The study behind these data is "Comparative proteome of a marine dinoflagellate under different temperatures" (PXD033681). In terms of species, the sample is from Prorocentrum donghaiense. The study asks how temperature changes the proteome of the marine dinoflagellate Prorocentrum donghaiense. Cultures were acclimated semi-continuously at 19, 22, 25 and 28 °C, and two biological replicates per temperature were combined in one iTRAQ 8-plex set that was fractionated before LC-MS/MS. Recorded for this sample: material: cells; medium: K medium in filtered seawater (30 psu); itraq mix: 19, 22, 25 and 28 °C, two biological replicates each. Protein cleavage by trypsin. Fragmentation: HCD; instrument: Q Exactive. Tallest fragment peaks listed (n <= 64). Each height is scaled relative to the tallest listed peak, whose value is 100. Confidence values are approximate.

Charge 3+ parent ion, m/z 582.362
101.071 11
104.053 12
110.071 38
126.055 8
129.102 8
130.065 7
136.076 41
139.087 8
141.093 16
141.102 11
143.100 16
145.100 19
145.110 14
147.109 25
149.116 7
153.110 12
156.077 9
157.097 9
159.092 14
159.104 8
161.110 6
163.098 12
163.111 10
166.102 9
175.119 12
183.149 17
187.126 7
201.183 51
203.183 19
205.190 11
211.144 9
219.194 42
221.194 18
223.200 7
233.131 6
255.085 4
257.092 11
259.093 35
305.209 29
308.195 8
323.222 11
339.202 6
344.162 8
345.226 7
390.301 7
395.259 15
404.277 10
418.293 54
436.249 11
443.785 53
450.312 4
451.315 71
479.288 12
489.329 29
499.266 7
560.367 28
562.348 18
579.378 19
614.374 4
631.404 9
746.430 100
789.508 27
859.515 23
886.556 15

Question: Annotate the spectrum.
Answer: 451.315 (y1 +K[+304.2054]), 579.378 (y2 +Q), 789.508 (y4 +PL), 395.259 (y4^2), 886.556 (y5 +P), 443.785 (y5^2), 418.293 (b1 +[+304.2054]-L), 489.329 (b2 +A), 560.367 (b3 +A), 631.404 (b4 +A), 746.430 (b5 +D), 859.515 (b6 +L), 562.348 (y2-NH3), 390.301 (a1), 183.149 (internal LP-CO), 211.144 (internal LP), 308.195 (internal LPP), 339.202 (internal PLQ), 436.249 (internal PPLQ), 101.071 (imm(Q)), 305.209 (tag ion)

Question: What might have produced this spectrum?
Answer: [+304.2054]-LAAADLPPLQK[+304.2054] (secure, 99%)